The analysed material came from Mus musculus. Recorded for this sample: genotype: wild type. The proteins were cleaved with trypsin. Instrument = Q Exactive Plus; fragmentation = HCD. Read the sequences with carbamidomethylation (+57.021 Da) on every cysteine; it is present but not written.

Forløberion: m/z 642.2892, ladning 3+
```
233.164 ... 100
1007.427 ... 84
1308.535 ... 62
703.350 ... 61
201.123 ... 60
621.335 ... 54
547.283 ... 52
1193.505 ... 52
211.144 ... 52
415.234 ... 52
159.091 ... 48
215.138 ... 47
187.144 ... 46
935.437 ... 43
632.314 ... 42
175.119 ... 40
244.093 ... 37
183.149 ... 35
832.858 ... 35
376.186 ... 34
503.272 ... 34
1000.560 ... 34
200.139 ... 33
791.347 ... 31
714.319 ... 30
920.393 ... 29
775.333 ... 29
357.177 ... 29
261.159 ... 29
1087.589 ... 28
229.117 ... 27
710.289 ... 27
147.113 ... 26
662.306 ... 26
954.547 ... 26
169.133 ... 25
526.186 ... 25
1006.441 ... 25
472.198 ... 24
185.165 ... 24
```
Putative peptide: IFDLQDWSQ[+0.9840]EDERDK (confidence 99%)
Chemical formula: C83H121N21O32
Precursor mass error: -1.5 ppm
Bond coverage: 10 of 14
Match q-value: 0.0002
Organism: Mus musculus
Peak identities:
```
233.164 ... 100 = a2
1007.427 ... 84 = y8
1308.535 ... 62 = y10
703.350 ... 61 = ?
201.123 ... 60 = DL-CO internal
621.335 ... 54 = ?
547.283 ... 52 = y4
1193.505 ... 52 = y9
211.144 ... 52 = ?
415.234 ... 52 = ?
159.091 ... 48 = immonium W
215.138 ... 47 = ?
187.144 ... 46 = ?
935.437 ... 43 = ?
632.314 ... 42 = ?
175.119 ... 40 = ?
244.093 ... 37 = QD internal
183.149 ... 35 = ?
832.858 ... 35 = y13^2
376.186 ... 34 = b3
503.272 ... 34 = ?
1000.560 ... 34 = ?
200.139 ... 33 = ?
791.347 ... 31 = y6
714.319 ... 30 = ?
920.393 ... 29 = y7
775.333 ... 29 = ?
357.177 ... 29 = DLQ internal
261.159 ... 29 = b2
1087.589 ... 28 = ?
229.117 ... 27 = DL internal
710.289 ... 27 = y11-NH3^2
147.113 ... 26 = y1
662.306 ... 26 = y5
954.547 ... 26 = ?
169.133 ... 25 = ?
526.186 ... 25 = ?
1006.441 ... 25 = ?
472.198 ... 24 = ?
185.165 ... 24 = ?
```